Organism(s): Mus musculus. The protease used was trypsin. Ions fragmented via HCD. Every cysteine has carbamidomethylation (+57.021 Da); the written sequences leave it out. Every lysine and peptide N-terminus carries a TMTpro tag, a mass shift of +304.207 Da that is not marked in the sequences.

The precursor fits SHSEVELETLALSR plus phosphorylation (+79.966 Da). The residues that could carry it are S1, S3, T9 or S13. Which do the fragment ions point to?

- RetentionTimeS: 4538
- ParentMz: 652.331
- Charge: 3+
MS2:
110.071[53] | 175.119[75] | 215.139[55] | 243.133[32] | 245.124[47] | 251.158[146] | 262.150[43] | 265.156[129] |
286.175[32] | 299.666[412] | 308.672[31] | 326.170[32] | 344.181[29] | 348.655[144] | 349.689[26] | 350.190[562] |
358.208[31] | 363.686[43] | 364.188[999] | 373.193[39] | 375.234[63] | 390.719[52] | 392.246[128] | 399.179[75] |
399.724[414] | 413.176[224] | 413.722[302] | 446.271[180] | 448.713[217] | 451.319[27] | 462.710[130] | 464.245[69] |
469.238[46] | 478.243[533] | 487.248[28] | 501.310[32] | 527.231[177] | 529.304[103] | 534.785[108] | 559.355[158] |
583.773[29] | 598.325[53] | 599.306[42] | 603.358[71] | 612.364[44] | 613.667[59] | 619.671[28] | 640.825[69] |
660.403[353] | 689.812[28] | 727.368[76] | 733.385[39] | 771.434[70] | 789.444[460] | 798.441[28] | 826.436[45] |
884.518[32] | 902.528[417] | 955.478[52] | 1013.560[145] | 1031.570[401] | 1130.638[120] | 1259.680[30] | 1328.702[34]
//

A modification at S3 accounts for b(2)++ at 265.156, b(1) at 392.246 and b(2) at 529.304, whereas one at S1 does not. Fits S3, not T9: y(7) at 789.444, y(8) at 902.528 and y(9) at 1031.570. S3 fits y(7) at 789.444, y(8) at 902.528 and y(9) at 1031.570; the alternative, S13, fails to. S3 bears the modification, and the peptide is SHS[+79.9663]EVELETLALSR.

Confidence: 99%
Explained peaks: 364.188 = b(4)-H3PO4++; 478.243 = b(6)-H3PO4++; 789.444 = y(7); 902.528 = y(8); 299.666 = b(3)-H3PO4++; 1031.570 = y(9); 660.403 = y(6); 413.722 = b(5)-H3PO4++; 413.176 = b(4)++; 446.271 = y(4); 527.231 = b(6)++; 559.355 = y(5); 1013.560 = y(9)-H2O; 348.655 = b(3)++; 462.710 = b(5)++; 265.156 = b(2)++; 392.246 = b(1); 1130.638 = y(10); 534.785 = b(7)-H3PO4++; 529.304 = b(2); 727.368 = b(4)-H3PO4; 175.119 = y(1); 771.434 = y(7)-H2O; 375.234 = y(3); 215.139 = int TL; 598.325 = b(3)-H3PO4; 110.071 = immonium H; 955.478 = b(6)-H3PO4; 245.124 = y(2)-NH3; 826.436 = b(5)-H3PO4; 262.150 = y(2); 599.306 = b(8)-H3PO4++; 733.385 = y(13)-H3PO4++; 1328.702 = y(12)-H3PO4; 326.170 = int LET-H2O; 501.310 = a(2); 243.133 = int EL; 884.518 = y(8)-H2O; 286.175 = int TLA; 358.208 = y(3)-NH3; 1259.680 = y(11); 344.181 = int LET; 583.773 = b(7)++; 619.671 = precursor-H3PO4+++; 689.812 = b(9)-H2O++